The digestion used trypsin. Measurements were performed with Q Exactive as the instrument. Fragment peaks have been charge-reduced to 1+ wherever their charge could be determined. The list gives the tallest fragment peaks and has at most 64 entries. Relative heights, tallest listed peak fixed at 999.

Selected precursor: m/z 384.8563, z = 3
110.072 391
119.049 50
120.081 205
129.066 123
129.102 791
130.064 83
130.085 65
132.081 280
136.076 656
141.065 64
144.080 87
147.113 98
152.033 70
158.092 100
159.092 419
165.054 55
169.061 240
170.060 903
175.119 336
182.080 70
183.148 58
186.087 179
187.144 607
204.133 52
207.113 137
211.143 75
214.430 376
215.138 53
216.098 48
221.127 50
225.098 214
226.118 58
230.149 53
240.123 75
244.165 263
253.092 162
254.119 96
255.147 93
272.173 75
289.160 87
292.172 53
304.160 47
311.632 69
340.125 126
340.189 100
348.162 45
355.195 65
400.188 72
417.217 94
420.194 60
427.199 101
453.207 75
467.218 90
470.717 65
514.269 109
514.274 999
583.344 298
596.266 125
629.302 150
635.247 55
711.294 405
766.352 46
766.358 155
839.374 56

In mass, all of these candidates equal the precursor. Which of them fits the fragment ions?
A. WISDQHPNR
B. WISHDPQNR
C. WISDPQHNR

B. Number of matched b and y ions: 4 for A, 7 for B and 4 for C.

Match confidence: very strong, 99%
Labelled peaks:
- 175.119: y1
- 289.160: y2
- 417.217: y3
- 514.274: y4
- 629.302: y5
- 766.358: y6
- 427.199: y7^2+
- 158.092: y1-NH3
- 400.188: y3-NH3
- 272.173: a2
- 340.125: int(SHD)
- 453.207: int(ISHD)
- 110.072: immonium H
- 159.092: immonium W